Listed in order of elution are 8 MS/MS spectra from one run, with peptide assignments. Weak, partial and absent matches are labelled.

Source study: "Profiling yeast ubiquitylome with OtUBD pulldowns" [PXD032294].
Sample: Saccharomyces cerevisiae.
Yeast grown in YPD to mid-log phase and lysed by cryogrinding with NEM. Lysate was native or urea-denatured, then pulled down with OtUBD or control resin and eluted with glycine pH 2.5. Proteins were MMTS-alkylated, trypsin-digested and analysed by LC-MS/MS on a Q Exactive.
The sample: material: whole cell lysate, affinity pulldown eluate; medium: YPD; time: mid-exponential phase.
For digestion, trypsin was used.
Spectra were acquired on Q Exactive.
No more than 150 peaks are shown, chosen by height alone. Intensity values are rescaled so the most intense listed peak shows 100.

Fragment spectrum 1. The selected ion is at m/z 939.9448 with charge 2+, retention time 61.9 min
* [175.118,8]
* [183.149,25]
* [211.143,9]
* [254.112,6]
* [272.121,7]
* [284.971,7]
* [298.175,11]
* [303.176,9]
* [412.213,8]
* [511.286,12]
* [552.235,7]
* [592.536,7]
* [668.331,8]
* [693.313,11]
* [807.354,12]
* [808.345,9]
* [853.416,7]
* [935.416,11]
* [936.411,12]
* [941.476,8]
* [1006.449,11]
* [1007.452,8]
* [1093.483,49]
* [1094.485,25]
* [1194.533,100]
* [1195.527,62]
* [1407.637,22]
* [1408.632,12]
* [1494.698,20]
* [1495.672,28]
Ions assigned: 175.12 is y1 +R | 303.18 is y2 +Q | 693.31 is y6 | 807.35 is y7 +N | 935.42 is y8 +Q | 1006.45 is y9 +A | 1093.48 is y10 +S | 1194.53 is y11 +T | 1407.64 is y13 +NV | 272.12 is b3 +SSP | 254.11 is b3-H2O | 183.15 is internal PL-CO | 211.14 is internal PL | 298.18 is internal SPL | 511.29 is internal PLSNV | 936.41 is y8 M+1 | 1007.45 is y9 M+1 | 1094.49 is y10 M+1 | 1195.53 is y11 M+1 | 1408.63 is y13 M+1
Best candidate: SSPLSNVTSAQNSSSQ(deam)QR
Chance of being right: 75%
Also possible: SSPLSNVTSAQN(deam)SSSQQR - 10%; SSPLSNVTSAQNSSSQQ(deam)R - 10%
Protein match: Transcriptional activator of sulfur metabolism MET4 (MET4, P32389) | Location: 306-323

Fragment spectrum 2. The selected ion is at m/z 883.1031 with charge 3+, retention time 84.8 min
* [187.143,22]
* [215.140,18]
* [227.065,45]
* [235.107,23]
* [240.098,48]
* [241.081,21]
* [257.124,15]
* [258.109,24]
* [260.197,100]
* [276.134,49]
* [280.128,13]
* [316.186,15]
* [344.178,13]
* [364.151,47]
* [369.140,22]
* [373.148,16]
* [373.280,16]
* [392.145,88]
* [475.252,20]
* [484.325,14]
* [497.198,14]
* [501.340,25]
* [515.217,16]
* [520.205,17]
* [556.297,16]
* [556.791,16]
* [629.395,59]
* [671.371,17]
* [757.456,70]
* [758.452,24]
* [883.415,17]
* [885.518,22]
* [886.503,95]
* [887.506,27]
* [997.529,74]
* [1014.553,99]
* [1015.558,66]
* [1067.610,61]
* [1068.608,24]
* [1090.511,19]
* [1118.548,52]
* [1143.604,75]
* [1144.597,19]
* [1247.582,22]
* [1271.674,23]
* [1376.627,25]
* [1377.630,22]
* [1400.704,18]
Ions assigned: 260.20 is y2 +LK | 373.28 is y3 +L | 187.14 is y3²⁺ | 501.34 is y4 +Q | 1118.55 is y19²⁺ | 392.15 is b6²⁺
Best candidate: VFYHC(mmts)SWISMGAVFRADKQLLK at M+2
Chance of being right: 45%

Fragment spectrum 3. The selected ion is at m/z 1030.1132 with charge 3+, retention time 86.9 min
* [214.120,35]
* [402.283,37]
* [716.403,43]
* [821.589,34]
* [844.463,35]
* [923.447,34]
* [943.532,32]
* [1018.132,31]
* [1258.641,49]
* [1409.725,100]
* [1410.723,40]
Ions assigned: 402.28 is y3 +VKR | 716.40 is y6 +NAE | 844.46 is y7 +Q | 943.53 is y8 +V | 1258.64 is y11 +EGE | 214.12 is b2 +VN
Best candidate: VNGEDTFSM(ox)EDGIGDEDEGEVQNAEVKR at M+3
Chance of being right: 60%

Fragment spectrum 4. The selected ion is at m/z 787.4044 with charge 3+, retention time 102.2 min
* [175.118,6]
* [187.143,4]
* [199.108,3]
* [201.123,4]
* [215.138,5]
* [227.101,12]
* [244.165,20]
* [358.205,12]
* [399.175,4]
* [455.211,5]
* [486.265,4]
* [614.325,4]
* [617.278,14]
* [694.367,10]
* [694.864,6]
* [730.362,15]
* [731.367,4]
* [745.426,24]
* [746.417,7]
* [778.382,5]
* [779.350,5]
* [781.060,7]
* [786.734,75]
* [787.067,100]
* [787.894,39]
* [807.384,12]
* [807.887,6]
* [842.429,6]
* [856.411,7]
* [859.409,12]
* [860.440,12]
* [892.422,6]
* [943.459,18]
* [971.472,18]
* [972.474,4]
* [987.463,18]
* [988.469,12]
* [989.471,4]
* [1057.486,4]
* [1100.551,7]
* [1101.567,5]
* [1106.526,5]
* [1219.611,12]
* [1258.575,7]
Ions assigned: 175.12 is y1 +R | 745.43 is y7 | 860.44 is y8 +D | 694.37 is y12²⁺ | 842.43 is b7 | 971.47 is b8 +E | 807.38 is b13²⁺ | 781.06 is parent-NH3³⁺ | 786.73 is parent³⁺ | 694.86 is y12²⁺ M+1 | 787.07 is parent³⁺ M+1 | 807.89 is b13²⁺ M+1 | 972.47 is b8 M+1
Best candidate: RDQVTLEEERLEDTGGIIER at M+2
Chance of being right: 90%
Cleavages seen: 5 of 19 | Protein match: Kelch repeat-containing protein 3 (KEL3, Q08979) | Location: 622-641 | Stretches of unproven order: R1-E7, E9-E12, T14-E19

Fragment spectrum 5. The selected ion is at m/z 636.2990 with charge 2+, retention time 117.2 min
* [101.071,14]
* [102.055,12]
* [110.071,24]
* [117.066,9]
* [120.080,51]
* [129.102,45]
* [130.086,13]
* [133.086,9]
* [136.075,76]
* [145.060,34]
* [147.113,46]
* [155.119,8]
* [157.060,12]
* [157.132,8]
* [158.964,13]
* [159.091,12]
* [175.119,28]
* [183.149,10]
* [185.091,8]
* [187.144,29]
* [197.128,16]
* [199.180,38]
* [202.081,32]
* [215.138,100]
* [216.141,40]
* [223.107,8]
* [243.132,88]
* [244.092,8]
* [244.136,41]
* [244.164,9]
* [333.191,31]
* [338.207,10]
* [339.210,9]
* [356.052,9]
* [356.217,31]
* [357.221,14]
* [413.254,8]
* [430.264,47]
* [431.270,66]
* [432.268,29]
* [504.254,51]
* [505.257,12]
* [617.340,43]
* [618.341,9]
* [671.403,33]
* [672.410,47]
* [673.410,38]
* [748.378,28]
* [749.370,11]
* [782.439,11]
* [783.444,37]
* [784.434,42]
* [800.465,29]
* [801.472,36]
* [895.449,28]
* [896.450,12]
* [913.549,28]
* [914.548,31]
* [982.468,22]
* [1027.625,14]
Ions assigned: 147.11 is y1 +K | 333.19 is y2 +W | 504.25 is y4 +GN | 617.34 is y5 +L | 748.38 is y6 +M | 895.45 is y7 +F | 982.47 is y8 +S | 145.06 is b2 +SG | 202.08 is b3 +G | 129.10 is y1-H2O | 130.09 is y1-NH3 | 117.07 is a2 | 120.08 is imm. F | 159.09 is imm. W | 505.26 is y4 M+1 | 618.34 is y5 M+1 | 896.45 is y7 M+1
Best candidate: SGGSSFMLGNWK at M+1
Chance of being right: 99%
Cleavages seen: 9 of 11 | Protein match: Heme-responsive zinc finger transcription factor HAP1 (HAP1, P0CE41) | Location: 1161-1172 | Stretches of unproven order: S1-G2, G9-N10

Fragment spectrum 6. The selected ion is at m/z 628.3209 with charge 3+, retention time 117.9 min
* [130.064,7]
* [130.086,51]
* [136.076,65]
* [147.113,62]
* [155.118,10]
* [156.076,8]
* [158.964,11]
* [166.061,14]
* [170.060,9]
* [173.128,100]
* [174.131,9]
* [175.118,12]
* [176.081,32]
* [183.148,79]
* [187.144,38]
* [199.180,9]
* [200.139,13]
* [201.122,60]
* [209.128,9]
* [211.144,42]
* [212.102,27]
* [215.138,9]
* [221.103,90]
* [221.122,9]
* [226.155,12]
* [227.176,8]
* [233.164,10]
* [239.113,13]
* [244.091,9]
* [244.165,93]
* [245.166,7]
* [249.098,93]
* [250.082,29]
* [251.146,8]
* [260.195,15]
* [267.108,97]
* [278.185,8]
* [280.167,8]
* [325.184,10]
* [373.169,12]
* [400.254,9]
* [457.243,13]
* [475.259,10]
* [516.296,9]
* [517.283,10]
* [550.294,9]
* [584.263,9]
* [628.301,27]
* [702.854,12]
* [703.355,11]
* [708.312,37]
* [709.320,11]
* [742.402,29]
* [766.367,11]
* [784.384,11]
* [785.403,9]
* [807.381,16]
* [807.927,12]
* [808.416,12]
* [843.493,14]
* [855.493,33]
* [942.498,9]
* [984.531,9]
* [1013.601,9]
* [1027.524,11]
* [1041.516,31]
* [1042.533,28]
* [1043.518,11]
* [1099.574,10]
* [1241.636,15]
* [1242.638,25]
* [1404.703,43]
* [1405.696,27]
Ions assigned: 147.11 is y1 +K | 260.20 is y2 +I | 1041.52 is y8 | 1241.64 is y10 +TV | 1404.70 is y11 +Y | 702.85 is y11²⁺ | 807.93 is y13²⁺ +PI | 267.11 is b2 +EH | 130.09 is y1-NH3 | 249.10 is b2-H2O | 239.11 is a2 | 373.17 is internal EDK | 136.08 is imm. Y | 703.36 is y11²⁺ M+1 | 1242.64 is y10 M+1 | 1405.70 is y11 M+1
Best candidate: EHPIYTVEDKFDFIK at M+2
Chance of being right: 85%
Cleavages seen: 6 of 14 | Protein match: Uncharacterized protein TRE1 (TRE1, Q08919) | Location: 570-584 | Stretches of unproven order: E1-H2, P3-I4, T6-V7, E8-F13

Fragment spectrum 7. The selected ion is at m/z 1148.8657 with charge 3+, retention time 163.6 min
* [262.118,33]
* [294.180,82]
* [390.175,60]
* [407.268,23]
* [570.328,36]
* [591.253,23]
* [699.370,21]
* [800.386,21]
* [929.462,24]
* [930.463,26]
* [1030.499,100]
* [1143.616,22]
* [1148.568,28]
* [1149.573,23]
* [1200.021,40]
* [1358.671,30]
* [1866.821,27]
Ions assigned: 294.18 is y2 +FK | 407.27 is y3 +I | 570.33 is y4 +Y | 699.37 is y5 +E | 929.46 is y7 +TE | 1030.50 is y8 +T | 1358.67 is y11 +NTL | 1200.02 is y20²⁺ | 262.12 is b2 +NF | 390.18 is b3 +Q | 591.25 is b5 +NS | 800.39 is b7-NH3 | 930.46 is y7 M+1
Best candidate: NFQNSLLIDPDHALNEC(mmts)DNTLTTEEYIFK at M+1
Chance of being right: 90%
Cleavages seen: 11 of 28 | Protein match: Alpha-1,3-mannosyltransferase MNN1 (MNN1, P39106) | Location: 485-513 | Stretches of unproven order: N1-F2, N4-S5, L6-D9, P10-D18, N19-L21, T23-E24, F28-K29

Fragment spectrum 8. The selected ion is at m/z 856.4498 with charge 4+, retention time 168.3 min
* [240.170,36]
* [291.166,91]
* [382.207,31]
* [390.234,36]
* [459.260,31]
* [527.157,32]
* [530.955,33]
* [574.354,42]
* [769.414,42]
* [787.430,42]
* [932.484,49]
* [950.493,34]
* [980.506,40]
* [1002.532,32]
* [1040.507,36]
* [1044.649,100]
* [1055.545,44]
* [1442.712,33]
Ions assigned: 291.17 is y3 +GSK | 390.23 is y4 +V | 574.35 is y6 +AL | 1044.65 is y10 | 1002.53 is y18²⁺ | 459.26 is b4 | 787.43 is b7 +LQS | 950.49 is b8 +Y | 932.48 is b8-H2O | 382.21 is internal PGIN
Best candidate: TPIFLQSYPGINSFAVNEFHDPFLLALVGSK at M+1
Chance of being right: 75%
Also possible: TPIFLQSYPGIN(deam)SFAVNEFHDPFLLALVGSK - 15%
Protein match: Protein DSE1 (DSE1, P40077) | Location: 249-279